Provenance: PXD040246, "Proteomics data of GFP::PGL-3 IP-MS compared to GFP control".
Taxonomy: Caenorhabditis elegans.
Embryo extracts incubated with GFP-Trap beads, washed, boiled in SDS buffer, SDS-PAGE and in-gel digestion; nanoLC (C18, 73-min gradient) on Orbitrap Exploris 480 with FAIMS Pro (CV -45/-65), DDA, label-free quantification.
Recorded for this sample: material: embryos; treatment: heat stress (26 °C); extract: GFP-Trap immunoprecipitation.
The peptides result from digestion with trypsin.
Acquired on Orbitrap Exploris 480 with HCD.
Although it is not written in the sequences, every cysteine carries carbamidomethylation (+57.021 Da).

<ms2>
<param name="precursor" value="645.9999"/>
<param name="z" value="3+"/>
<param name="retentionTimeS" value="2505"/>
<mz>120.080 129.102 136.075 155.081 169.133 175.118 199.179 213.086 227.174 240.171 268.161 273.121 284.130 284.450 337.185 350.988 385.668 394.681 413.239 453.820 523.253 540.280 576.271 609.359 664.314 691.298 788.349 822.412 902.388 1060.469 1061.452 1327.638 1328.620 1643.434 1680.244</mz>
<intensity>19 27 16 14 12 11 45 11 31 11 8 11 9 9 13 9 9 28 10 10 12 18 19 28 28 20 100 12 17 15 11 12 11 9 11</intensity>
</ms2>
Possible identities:
1. LLADPVPGISANPDESNAR [99%]
Elemental formula: C82H134N24O30
Precursor mass error: +4.2 ppm
Bonds covered: 9 of 18
Species: Caenorhabditis elegans
Neutral mass: 1934.978 Da
Order not shown by the fragments: A3-D4, P5-V6, P7-I9, S10-A11, E15-A18
Ions assigned: internal PG at 155.081, y1 at 175.118, a2 at 199.179, internal DP at 213.086, b2 at 227.174, y7-H2O 2+ at 385.668, y7 2+ at 394.681, b4 at 413.239, internal PGISAN at 540.280, y5 at 576.271, b6 at 609.359, y13 2+ at 664.314, y6 at 691.298, y7 at 788.349, y8 at 902.388, y10 at 1060.469, y13 at 1327.638